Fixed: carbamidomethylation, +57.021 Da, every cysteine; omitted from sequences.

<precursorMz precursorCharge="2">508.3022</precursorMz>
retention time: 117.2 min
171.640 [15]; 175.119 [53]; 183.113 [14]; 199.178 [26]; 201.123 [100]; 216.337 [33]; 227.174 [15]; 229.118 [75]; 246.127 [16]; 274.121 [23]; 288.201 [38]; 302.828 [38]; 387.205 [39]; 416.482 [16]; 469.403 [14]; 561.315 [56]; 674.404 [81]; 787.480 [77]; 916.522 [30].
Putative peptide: VEILCLIR, probability 0.99
Chemical formula: C45H82N12O12S | Precursor mass error: +0.3 ppm | Matched intensity: 83% | Bonds covered: 6 of 7 | Source protein: Cytosol non-specific dipeptidase (pepD, B4EUU6) | Taxon: Proteus mirabilis | Precursor neutral mass: 1014.590 Da | Order not shown by the fragments: C5-L6
Ions assigned:
m/z 175.119: y1
m/z 288.201: y2
m/z 561.315: y4
m/z 674.404: y5
m/z 787.480: y6
m/z 916.522: y7
m/z 229.118: b2
m/z 201.123: a2
m/z 199.178: int. IL-CO
m/z 227.174: int. IL
m/z 246.127: int. LC-CO
m/z 274.121: int. LC
m/z 387.205: int. ILC

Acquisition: Organisms in this study: Candida albicans and Proteus mirabilis HI4320. Experimental condition: strain: HI4320; medium: KBM cell culture medium; treatment: none (unconditioned medium); time: 5 h. Protein cleavage by trypsin. Recorded on Q Exactive HF.